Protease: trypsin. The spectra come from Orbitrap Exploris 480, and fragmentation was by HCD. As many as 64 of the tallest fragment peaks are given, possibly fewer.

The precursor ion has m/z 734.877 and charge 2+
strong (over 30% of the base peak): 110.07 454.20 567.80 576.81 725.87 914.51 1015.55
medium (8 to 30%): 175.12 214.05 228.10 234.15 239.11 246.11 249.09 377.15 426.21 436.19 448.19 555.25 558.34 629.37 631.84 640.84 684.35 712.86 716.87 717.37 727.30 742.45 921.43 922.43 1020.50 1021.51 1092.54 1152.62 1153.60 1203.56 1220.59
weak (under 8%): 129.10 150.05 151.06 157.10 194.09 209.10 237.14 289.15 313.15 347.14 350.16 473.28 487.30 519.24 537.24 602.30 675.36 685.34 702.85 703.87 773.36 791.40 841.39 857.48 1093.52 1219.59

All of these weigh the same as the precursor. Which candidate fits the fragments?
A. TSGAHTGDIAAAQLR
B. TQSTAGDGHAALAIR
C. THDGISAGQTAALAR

TSGAHTGDIAAAQLR, option A.

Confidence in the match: 99%
Annotation:
- p-H2O++, 725.87
- y10, 1015.55
- y9, 914.51
- y11++, 576.81
- b5, 454.20
- imm H, 110.07
- y11-H2O++, 567.80
- y7, 742.45
- y6, 629.37
- a5, 426.21
- y11, 1152.62
- y14++, 684.35
- b6, 555.25
- y13++, 640.84
- y1, 175.12
- y13-H2O++, 631.84
- y5, 558.34
- b3, 246.11
- b5-H2O, 436.19
- internal-HT, 239.11
- b8, 727.30
- b3-H2O, 228.10
- y8, 857.48
- b6-H2O, 537.24
- y4, 487.30
- internal-AH, 209.10
Probably mixed in: TM[+15.9949]QAVMQEEGISK, 2+, precursor 734.34. Ions: y2 234.15, b2 249.09, b3 377.15, b4 448.19, y8 921.43, y9 1020.50, y11 1219.59